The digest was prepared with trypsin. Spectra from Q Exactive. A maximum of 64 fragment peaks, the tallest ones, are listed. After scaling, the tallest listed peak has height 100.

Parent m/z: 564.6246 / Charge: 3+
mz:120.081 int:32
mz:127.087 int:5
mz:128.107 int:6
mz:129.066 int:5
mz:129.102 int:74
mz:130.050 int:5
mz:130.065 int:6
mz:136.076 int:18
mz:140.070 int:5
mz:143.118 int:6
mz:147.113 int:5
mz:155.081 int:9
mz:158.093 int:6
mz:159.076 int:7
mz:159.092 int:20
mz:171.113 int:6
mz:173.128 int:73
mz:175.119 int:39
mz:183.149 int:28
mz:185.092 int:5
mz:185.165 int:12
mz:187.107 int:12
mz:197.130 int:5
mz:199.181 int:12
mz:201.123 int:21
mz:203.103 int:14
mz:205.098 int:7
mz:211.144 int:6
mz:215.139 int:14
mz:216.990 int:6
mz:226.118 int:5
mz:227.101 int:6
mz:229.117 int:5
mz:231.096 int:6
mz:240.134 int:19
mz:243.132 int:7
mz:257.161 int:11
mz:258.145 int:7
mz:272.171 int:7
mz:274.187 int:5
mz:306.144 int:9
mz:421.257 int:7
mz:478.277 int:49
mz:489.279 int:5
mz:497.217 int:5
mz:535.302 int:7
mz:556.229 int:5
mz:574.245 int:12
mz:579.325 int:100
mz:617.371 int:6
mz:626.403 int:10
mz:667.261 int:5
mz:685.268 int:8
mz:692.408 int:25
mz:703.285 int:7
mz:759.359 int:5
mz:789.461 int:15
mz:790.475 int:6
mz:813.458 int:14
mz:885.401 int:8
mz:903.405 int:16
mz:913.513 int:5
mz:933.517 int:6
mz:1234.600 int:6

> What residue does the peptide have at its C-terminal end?
That is arginine (R).

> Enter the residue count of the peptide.
A total of 16 residues.

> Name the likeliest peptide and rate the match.
SIEKEGDSGPITGFVR
Reliability: 99%
Other candidates: n/a

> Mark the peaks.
{"175.119": "y1", "274.187": "y2", "421.257": "y3", "478.277": "y4", "579.325": "y5", "692.408": "y6", "789.461": "y7", "933.517": "y9", "1234.600": "y12", "201.123": "b2", "759.359": "b7", "903.405": "b9", "158.093": "y1-17", "257.161": "y2-17", "885.401": "b9-18", "173.128": "a2", "127.087": "int GP-28", "155.081": "int GP", "159.076": "int TG", "183.149": "int PI-28", "197.130": "int IT-18", "205.098": "int GF", "211.144": "int PI", "215.139": "int IT", "240.134": "int EK-18", "243.132": "int IE", "258.145": "int EK", "306.144": "int TGF", "120.081": "imm(F)"}

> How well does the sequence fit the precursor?
Calculated m/z: 564.6248; error: -0.4 ppm.